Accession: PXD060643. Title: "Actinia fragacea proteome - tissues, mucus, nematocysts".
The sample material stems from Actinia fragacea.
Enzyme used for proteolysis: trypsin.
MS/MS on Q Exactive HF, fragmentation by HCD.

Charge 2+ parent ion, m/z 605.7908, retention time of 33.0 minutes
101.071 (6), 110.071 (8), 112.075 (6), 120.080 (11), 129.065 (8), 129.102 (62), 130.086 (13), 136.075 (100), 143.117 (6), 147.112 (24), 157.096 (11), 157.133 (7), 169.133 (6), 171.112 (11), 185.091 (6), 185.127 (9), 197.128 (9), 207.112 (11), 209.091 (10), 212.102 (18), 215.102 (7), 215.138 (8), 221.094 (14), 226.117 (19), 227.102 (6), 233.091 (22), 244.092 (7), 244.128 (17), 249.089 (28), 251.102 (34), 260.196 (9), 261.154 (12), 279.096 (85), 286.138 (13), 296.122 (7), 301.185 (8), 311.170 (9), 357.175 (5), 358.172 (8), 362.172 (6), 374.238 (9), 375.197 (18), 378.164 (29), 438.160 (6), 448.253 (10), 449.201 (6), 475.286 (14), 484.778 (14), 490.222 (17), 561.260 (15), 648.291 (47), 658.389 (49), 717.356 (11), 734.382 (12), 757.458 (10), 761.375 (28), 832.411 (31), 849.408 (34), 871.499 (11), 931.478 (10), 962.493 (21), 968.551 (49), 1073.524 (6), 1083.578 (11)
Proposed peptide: M[Oxidation]TLDQMTNIK, 99%
Mods: oxidation on M1
Formula: C49H87N13O18S2
Calculated monoisotopic mass: 1209.5733 Da
Intensity explained: 24%
Bonds covered: 7 of 9
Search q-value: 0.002
Observed mass: 1209.567 Da
Order taken from the database: M1-T2, Q5-M6
Matched peaks: y1-H2O 129.102, y7 849.408, b2 249.089, y1 147.112, y8 962.493, a2 221.094, y4 475.286, y1-NH3 130.086, y6 734.382, y6-NH3 717.356, y3 374.238, y2 260.196, b3 362.172, b2-CH4SO 185.091, imm Q 101.071
Probable co-eluting peptide: KDPNVPLFGPK [z=2] - b2 244.128, y3 301.185, y4 448.253, y6 658.389, y7 757.458, y8 871.499, y9 968.551, y10 1083.578